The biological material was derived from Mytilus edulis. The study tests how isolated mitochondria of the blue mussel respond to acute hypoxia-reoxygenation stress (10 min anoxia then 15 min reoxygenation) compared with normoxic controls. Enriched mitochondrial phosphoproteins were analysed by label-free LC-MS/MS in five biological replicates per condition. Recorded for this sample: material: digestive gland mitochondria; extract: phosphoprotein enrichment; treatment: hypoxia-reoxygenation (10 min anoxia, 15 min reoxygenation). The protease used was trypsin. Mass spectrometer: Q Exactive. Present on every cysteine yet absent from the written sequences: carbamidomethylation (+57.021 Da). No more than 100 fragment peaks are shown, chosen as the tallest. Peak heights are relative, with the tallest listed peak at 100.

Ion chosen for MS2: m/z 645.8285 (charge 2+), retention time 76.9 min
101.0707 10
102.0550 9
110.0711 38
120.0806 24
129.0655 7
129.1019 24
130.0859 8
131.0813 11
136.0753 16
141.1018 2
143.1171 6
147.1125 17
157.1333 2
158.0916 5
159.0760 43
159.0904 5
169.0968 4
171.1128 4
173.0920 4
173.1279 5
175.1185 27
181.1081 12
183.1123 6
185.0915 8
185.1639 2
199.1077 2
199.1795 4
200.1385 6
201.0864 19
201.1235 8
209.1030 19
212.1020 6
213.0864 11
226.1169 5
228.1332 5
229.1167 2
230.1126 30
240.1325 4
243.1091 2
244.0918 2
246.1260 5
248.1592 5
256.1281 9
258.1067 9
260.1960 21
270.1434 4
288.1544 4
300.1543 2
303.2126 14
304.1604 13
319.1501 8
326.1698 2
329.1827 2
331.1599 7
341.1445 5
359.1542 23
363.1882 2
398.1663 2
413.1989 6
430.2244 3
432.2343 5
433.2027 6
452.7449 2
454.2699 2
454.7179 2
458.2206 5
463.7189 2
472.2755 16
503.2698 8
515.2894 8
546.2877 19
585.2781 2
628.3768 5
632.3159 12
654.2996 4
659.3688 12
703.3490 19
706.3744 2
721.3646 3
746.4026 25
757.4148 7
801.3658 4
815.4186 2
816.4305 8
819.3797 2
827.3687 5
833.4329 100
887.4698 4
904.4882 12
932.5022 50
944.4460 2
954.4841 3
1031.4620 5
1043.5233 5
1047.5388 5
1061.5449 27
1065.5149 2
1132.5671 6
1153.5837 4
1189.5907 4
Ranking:
- HAQTFSFPDLK | secure, 99%
Molecular formula: C60H87N15O17
Monoisotopic mass: 1289.6404 Da
Mass error: +1.6 ppm
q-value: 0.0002
Protein: Synembryn-A (MEDL_45768, A0A8S3TNJ0)
Protein's organism: Mytilus edulis
Observed mass: 1289.642 Da
Order taken from the database: T4-F5, S6-F7, P8-D9
Peak assignments: 101.0707 Q immonium, 110.0711 H immonium, 120.0806 F immonium, 129.1019 y1-H2O, 130.0859 y1-NH3, 147.1125 y1, 181.1081 a2, 209.1030 b2, 260.1960 y2, 319.1501 b3-H2O, 454.2699 y4-H2O, 472.2755 y4, 585.2781 b5, 654.2996 b6-H2O, 706.3744 y6, 801.3658 b7-H2O, 819.3797 b7, 954.4841 y8, 1031.4620 b9, 1065.5149 y9-NH3, 1153.5837 y10